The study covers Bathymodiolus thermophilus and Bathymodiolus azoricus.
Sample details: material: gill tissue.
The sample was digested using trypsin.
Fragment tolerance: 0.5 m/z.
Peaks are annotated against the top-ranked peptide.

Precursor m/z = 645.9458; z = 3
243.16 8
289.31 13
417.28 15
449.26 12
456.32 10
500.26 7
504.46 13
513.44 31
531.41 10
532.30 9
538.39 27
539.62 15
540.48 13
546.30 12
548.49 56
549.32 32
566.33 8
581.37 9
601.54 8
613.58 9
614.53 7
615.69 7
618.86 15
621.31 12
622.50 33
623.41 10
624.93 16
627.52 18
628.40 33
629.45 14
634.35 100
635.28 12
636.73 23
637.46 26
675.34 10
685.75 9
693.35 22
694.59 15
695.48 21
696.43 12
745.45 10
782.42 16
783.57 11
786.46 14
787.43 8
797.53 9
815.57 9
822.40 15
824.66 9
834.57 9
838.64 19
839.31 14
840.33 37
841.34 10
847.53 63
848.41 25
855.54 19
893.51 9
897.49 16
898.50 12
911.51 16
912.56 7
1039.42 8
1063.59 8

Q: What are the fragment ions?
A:
- 289.31: y2 +NR
- 417.28: y3 +Q
- 548.49: y4 +M
- 695.48: y5 +M(ox)
- 782.42: y6 +S
- 897.49: y7 +D
- 449.26: y7++
- 513.44: y8++ +Q
- 622.50: y10++ +FA
- 847.53: y14++
- 243.16: b2 +LE
- 546.30: b5 +TSD
- 693.35: b6 +F
- 840.33: b7 +F
- 911.51: b8 +A
- 456.32: b8++
- 1039.42: b9 +Q
- 621.31: b11++ +DS
- 824.66: b14++ +M(ox)MQ
- 675.34: b6-H2O
- 822.40: b7-H2O
- 893.51: b8-H2O
- 815.57: b14-H2O++
- 696.43: y5 M+1
- 783.57: y6 M+1
- 841.34: b7 M+1
- 912.56: b8 M+1

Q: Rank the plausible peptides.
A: LETSDFFAQDSM(ox)MQNR (prob. 95%)

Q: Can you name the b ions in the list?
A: b2, b5, b6, b7, b8, b9, b11 and b14.

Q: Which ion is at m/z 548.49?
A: The ion y4 accounts for m/z 548.49: the last 4 residues (MQNR), charge 1+.

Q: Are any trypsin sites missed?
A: There are none.

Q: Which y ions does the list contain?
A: y2, y3, y4, y5, y6, y7, y8, y10 and y14.